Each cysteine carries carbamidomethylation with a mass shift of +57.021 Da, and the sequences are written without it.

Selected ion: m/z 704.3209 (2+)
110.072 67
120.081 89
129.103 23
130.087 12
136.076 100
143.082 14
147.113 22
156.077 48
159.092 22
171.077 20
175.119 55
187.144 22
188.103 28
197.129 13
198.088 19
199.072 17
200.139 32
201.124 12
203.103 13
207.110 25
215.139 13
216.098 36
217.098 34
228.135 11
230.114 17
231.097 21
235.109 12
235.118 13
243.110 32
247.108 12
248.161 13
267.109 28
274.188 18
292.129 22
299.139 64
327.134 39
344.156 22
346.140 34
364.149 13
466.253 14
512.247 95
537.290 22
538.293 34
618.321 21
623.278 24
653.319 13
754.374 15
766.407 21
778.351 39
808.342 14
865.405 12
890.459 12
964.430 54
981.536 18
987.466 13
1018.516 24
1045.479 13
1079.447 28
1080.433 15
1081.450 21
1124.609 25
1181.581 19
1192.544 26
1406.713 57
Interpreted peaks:
| m/z | ion |
|---|---|
| 159.092 | imm. W |
| 175.119 | y1 |
| 188.103 | a2 |
| 198.088 | b2-H2O |
| 199.072 | b2-NH3 |
| 216.098 | b2 |
| 274.188 | y2 |
| 618.321 | y5 |
| 778.351 | y6 |
| 964.430 | y7 |
| 1192.544 | y9 |
Assignment: NTLDWCTNEVR
Confidence in the match: almost certain, 99%
Modified residues: only the fixed ones | Elemental formula: C58H90N18O21S | Error: +1.7 ppm | Explained intensity: 19% | Cleavages seen: 6 of 10 | Source protein: Tyrosine-protein kinase (LOC118275722, A0A9R0DEI7) | Species: Spodoptera frugiperda | Precursor neutral mass: 1406.627 Da

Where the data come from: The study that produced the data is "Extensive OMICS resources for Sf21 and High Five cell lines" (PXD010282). The study's record names Spodoptera frugiperda and Trichoplusia ni. The sample: strain: Sf21; material: cells; extract: tryptic peptides, high pH reversed-phase prefractionated; method: MaxQuant Andromeda peak list, HCD FTMS. The digest was prepared with trypsin. Processing: isotope clusters collapsed and converted to charge 1; other peaks left as measured.